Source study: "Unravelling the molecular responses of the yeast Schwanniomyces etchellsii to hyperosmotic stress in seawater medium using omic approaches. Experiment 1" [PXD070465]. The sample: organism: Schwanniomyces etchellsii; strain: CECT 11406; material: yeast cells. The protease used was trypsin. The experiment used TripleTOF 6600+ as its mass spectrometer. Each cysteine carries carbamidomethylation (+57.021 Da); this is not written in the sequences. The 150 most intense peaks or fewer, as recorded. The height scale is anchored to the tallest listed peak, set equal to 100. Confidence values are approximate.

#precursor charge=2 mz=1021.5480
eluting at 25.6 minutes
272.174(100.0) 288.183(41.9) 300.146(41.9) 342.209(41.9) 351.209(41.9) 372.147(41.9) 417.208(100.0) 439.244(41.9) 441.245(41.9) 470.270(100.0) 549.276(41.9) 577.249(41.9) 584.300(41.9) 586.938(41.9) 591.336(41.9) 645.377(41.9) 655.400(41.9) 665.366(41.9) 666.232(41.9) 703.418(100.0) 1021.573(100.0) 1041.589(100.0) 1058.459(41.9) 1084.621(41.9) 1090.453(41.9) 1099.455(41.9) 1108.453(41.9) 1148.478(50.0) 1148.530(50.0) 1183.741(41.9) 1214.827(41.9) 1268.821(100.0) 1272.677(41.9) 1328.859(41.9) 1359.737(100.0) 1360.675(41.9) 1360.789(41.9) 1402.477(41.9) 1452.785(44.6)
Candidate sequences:
  ELVAGNVSGSSPLQISTNLR, good
Monoisotopic mass: 2041.0804 Da
Precursor error: +0.5 ppm
Share of listed intensity explained: 29%
Bond coverage: 8 of 19
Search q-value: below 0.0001
Fragment assignments: b3 at 342.209; b5 at 470.270; b6 at 584.300; b7-H2O at 665.366; y6 at 703.418; y9 at 1041.589; y12 at 1272.677; y13 at 1359.737; b15 at 1452.785